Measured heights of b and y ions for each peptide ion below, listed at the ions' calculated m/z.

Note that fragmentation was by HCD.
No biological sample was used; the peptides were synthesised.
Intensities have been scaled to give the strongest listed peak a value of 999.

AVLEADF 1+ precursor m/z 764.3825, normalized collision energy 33
166.09 370 y1
171.11 999 b2
281.11 509 y2
284.20 969 b3
352.15 150 y3
413.24 480 b4
481.19 50 y4
484.28 80 b5
594.28 80 y5
599.30 50 b6

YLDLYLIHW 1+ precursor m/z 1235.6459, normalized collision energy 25
277.15 30 b2
342.16 999 y2
392.18 100 b3
455.24 330 y3
505.27 170 b4
568.32 210 y4
668.33 310 b5
781.41 689 b6
844.47 200 y6
894.50 470 b7
959.50 70 y7
1031.56 879 b8

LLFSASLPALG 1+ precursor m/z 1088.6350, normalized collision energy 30
189.12 120 y2
227.18 380 b2
260.16 50 y3
357.21 999 y4
374.24 150 b3
461.28 120 b4
470.30 190 y5
532.31 160 b5
619.34 340 b6
732.43 100 b7
900.52 60 b9

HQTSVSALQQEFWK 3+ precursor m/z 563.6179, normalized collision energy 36
147.11 860 y1
266.12 888 b2
320.66 166 b6++
333.19 680 y2
367.17 278 b3
454.20 611 b4
480.26 583 y3
525.27 111 y8++
553.27 375 b5
609.30 402 y4
640.30 513 b6
711.34 999 b7
737.36 624 y5
824.43 139 b8
865.42 513 y6
978.50 250 y7

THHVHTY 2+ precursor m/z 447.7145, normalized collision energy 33
182.08 300 y1
239.11 999 b2
283.13 360 y2
306.65 230 b5++
328.66 40 y5++
357.18 130 b6++
376.17 340 b3
397.19 120 y6++
420.19 420 y3
475.24 280 b4
612.30 100 b5
656.32 260 y5

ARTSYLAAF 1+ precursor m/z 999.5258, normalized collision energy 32
228.15 330 b2
237.12 210 y2
329.19 270 b3
579.29 220 b5
692.37 330 b6
763.41 450 b7
834.45 999 b8

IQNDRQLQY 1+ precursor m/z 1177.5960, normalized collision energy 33
242.15 130 b2
471.22 90 b4
627.32 519 b5
707.38 999 y5
755.38 120 b6
822.41 70 y6
868.46 130 b7
936.45 90 y7
996.52 350 b8

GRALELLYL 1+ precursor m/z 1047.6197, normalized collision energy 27
214.13 255 b2
398.25 59 b4
527.29 999 b5
640.38 215 b6
753.46 509 b7
916.53 999 b8

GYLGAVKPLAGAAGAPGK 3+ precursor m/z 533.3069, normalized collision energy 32
147.11 50 y1
204.13 50 y2
221.09 569 b2
250.65 40 y6++
286.16 10 y7++
301.19 819 y3
314.67 10 y8++
334.18 100 b3
372.22 70 y4
391.20 40 b4
429.25 310 y5
455.26 140 y11++
462.23 50 b5
500.28 270 y6
519.31 270 y12++
561.30 40 b6
568.84 60 y13++
571.32 60 y7
604.36 90 y14++
628.34 220 y8
632.87 999 y15++
689.41 460 y16++
699.38 150 y9
812.46 40 y10
899.53 20 b9
909.52 899 y11
970.57 30 b10
1027.59 40 b11
1037.61 60 y12
1098.63 20 b12

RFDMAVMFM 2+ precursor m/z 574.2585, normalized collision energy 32
150.06 230 y1
297.13 390 y2
419.20 60 b3
428.17 20 y3
550.24 40 b4
621.28 240 b5
720.35 829 b6
851.39 999 b7
998.46 180 b8

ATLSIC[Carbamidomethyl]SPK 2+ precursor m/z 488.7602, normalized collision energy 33
147.11 70 y1
173.09 230 b2
244.17 320 y2
302.66 10 y5++
331.20 200 y3
373.21 20 b4
402.72 20 y7++
491.23 280 y4
604.31 250 y5
691.34 999 y6
804.43 470 y7
905.48 40 y8

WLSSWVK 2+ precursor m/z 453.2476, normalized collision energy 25
147.11 100 y1
246.18 70 y2
300.17 160 b2
432.26 20 y3
519.29 70 y4
606.32 999 y5
719.41 470 y6